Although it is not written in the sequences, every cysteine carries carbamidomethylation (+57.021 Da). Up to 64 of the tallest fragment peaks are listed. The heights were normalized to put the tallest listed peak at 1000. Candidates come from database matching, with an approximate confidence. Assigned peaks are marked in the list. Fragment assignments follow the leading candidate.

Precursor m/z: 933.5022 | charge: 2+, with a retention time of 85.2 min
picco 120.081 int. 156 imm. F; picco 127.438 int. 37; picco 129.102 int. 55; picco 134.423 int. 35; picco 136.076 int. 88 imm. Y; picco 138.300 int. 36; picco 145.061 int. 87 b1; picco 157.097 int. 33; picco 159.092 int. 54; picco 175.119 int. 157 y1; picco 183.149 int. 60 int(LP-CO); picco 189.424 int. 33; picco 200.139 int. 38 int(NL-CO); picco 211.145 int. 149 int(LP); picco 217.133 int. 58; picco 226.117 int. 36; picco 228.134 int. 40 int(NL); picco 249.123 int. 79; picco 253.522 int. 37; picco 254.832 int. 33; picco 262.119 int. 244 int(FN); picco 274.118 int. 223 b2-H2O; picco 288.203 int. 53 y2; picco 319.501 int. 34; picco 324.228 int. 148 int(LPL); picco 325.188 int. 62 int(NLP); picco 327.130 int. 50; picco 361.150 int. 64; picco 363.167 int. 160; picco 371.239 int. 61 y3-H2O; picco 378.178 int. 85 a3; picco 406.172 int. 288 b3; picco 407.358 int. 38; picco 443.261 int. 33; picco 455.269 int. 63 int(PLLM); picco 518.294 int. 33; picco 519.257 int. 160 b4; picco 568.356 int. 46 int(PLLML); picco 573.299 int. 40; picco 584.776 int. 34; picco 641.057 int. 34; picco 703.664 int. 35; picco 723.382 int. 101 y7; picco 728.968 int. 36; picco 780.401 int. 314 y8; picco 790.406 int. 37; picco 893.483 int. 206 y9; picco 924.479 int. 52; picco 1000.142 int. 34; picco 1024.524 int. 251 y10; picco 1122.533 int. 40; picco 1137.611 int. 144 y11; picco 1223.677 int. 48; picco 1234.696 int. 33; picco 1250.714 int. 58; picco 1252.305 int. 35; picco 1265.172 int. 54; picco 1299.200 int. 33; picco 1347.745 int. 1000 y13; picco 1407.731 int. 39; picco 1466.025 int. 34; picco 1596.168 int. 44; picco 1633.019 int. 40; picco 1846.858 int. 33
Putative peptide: (+43.01)-TFNLPLLMLGGGGYTIR [0.99]
PTMs: carbamylation on the N-terminus; Formula: C85H136N22O23S; Mass error: +1.6 ppm; Protein match: Histone deacetylase 2 (HDAC2, Q92769); Protein positions: 291-307; Protein's organism: Homo sapiens; Order not fixed by the main ion series: F2-N3, P5-L6, G11-T15

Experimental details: The sample analysed here came from Homo sapiens. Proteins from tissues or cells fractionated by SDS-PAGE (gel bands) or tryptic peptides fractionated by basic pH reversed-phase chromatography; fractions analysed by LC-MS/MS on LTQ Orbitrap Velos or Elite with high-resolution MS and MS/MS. Sample conditions: clinical group: histologically normal; time: adult; material: monocytes; extract: basic reversed-phase peptide fractionation; method: basic reversed-phase fractionation, LTQ Orbitrap Elite; fraction: 07. Digestion: trypsin. Tandem mass spectra were obtained by HCD.